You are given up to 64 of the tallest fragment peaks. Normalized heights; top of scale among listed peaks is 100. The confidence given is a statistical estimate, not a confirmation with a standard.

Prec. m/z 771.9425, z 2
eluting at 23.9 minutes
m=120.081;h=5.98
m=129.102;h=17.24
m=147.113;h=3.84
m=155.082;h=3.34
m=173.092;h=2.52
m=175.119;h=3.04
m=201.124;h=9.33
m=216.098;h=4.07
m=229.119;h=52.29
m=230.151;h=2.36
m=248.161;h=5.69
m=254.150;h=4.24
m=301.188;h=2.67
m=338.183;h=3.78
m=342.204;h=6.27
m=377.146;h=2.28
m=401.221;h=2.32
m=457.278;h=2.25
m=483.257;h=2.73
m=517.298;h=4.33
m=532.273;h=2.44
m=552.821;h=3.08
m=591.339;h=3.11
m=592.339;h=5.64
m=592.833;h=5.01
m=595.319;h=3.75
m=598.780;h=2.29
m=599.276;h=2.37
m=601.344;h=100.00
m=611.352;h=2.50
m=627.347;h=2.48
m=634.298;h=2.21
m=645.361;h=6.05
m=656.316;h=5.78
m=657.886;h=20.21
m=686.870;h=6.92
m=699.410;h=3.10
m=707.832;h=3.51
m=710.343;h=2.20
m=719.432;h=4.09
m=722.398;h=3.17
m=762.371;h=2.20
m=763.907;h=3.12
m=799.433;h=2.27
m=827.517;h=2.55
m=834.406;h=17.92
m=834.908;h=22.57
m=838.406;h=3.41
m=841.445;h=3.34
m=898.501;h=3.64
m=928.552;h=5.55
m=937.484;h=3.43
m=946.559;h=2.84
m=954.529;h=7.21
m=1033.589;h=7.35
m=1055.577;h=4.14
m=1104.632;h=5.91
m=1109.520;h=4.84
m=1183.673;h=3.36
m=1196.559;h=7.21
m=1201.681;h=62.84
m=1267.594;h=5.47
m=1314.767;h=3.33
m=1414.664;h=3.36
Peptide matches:
1. VEIPASNLKTEITK, 99%
Precursor error: +2.6 ppm
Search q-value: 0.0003
Source protein: Small ribosomal subunit protein uS8 (rpsH, F0RF06)
Residues: 24-37
Fragment assignments:
y1-H2O+	129.102
y1+	147.113
a2+	201.124
b2+	229.119
y2-H2O+	230.151
y2+	248.161
b3+	342.204
int NLKT	457.278
int PASNL	483.257
y9++	517.298
y10++	552.821
y5+	591.339
y11-H2O++	592.339
y11-NH3++	592.833
y11++	601.344
int PASNLK	611.352
y12++	657.886
y6+	719.432
y8-H2O+	928.552
y8+	946.559
y9+	1033.589
y10+	1104.632
y11-H2O+	1183.673
y11+	1201.681
y12+	1314.767

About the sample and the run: Organisms in this study: Cellulophaga lytica and Pseudosulfitobacter pseudonitzschiae. The sample: material: cells from agar colonies; medium: RMAR agar (1.2% agar). The proteins had been digested by trypsin. Setup: Orbitrap Exploris 480, HCD.